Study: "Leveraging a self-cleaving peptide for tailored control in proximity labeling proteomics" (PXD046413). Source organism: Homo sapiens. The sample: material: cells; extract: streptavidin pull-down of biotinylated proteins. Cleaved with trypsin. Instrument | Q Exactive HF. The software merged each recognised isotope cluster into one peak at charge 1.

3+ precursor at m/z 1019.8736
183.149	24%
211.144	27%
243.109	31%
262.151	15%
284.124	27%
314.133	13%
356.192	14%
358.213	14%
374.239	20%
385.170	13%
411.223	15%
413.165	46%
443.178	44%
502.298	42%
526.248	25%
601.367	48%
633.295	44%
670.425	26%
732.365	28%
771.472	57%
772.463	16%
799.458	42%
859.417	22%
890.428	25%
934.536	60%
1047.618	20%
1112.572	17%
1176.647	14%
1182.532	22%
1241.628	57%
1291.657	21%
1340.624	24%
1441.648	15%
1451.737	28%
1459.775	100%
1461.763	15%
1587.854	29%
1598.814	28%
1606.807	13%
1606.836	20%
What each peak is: {"int PL-CO": 183.149, "int PL": 211.144, "int GAN": 243.109, "int PAD": 284.124, "int EPS": 314.133, "int GANL": 356.192, "int PLF": 358.213, "y3": 374.239, "int PADE": 413.165, "int EPSE": 443.178, "y5": 502.298, "int PADEL": 526.248, "y6": 601.367, "b6": 670.425, "y8": 771.472, "b7": 799.458, "y9": 934.536, "y10": 1047.618, "b10": 1112.572, "y11": 1176.647, "b11": 1241.628, "b13": 1451.737, "y14": 1459.775, "b14": 1598.814, "y15": 1606.836}
Putative peptide: KLDVTIEPSEEPLFPADELYGIVGANLK
Est. probability: 90%
Modified residues: none
Formula: C140H221N31O45
Theoretical neutral mass: 3056.5958 Da
Share of listed intensity explained: 73%
Species: Homo sapiens
Order not fixed by the main ion series: K1-I6, P8-E10, P12-L13, P15-D17, G21-I22, G24-A25, N26-K28